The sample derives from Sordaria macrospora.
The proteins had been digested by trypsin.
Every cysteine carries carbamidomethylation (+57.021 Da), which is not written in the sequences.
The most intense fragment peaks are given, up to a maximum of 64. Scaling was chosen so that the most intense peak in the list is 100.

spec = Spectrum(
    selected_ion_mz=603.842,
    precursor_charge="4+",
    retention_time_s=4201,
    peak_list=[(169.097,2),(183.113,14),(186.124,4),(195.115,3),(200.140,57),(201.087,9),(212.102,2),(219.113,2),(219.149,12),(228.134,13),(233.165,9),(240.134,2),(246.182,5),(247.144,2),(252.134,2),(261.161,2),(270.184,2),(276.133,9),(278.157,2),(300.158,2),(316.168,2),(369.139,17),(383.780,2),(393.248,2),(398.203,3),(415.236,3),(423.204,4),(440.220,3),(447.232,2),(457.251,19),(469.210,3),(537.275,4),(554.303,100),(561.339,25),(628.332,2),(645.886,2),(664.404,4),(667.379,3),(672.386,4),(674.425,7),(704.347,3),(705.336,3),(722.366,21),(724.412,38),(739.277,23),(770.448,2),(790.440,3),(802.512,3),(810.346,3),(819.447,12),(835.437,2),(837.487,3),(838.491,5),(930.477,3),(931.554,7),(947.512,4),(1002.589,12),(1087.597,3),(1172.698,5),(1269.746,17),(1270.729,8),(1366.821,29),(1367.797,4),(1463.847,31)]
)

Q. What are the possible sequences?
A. NLGAFFGKNPPPGIAEKLPAFVK (0.99)

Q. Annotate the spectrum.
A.
200.14  a2
228.13  b2
246.18  y2
252.13  internal PPG
276.13  internal GAF
393.25  y3
423.20  internal GAFF
447.23  internal FGKN
561.34  y5
674.43  y6
802.51  y7
835.44  b8
931.55  y8
1002.59  y9
1172.70  y11
1269.75  y12
1366.82  y13
1463.85  y14